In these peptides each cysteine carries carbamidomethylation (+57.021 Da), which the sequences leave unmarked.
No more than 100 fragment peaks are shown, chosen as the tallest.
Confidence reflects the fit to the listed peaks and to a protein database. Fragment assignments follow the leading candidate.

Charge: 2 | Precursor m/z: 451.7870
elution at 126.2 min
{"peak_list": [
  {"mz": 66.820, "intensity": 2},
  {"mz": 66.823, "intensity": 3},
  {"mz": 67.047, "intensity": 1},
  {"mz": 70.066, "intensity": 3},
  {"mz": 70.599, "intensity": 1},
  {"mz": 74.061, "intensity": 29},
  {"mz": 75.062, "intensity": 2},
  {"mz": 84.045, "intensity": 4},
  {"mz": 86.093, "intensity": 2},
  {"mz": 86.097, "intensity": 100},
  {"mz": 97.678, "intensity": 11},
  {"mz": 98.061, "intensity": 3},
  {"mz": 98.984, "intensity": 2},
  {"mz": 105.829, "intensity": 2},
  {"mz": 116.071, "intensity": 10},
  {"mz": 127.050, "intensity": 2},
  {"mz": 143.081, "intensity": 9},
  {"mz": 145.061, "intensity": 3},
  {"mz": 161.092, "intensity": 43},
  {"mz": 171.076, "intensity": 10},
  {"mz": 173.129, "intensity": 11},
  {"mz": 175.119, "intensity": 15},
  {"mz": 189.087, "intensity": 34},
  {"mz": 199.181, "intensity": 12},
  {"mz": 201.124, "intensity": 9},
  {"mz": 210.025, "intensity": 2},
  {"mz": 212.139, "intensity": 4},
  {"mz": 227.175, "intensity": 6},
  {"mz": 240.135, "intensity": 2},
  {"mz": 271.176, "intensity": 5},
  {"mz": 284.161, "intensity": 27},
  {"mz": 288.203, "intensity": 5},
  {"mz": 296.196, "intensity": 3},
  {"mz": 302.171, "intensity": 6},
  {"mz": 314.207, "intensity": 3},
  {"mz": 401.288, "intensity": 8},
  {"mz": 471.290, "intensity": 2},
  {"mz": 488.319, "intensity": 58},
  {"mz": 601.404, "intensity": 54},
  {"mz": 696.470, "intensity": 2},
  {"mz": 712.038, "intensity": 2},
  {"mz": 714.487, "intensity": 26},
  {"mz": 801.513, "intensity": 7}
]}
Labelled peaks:
y_1	175.119
y_2	288.203
y_3	401.288
y_4	488.319
y_5	601.404
y_6	714.487
y_7	801.513
b_2	189.087
b_3	302.171
y_2-NH3	271.176
y_4-NH3	471.290
y_6-H2O	696.470
b_2-H2O	171.076
b_3-H2O	284.161
a_1	74.061
a_2	161.092
internal SL-CO	173.129
internal LL-CO	199.181
internal SL	201.124
internal LL	227.175
internal SLL-H2O	296.196
internal SLL	314.207
Imm-L/I	86.097
Potential peptides:
- TSLLSLLR [high, 99%]
Molecular formula: C40H75N11O12 | Backbone bonds with an ion: 7 of 7 | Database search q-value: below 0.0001

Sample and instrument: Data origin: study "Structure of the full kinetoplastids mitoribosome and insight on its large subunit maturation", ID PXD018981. The study's record names Leishmania tarentolae and Trypanosoma cruzi cruzi. Proteolysis was carried out with trypsin. Instrument and fragmentation method: Q Exactive, HCD.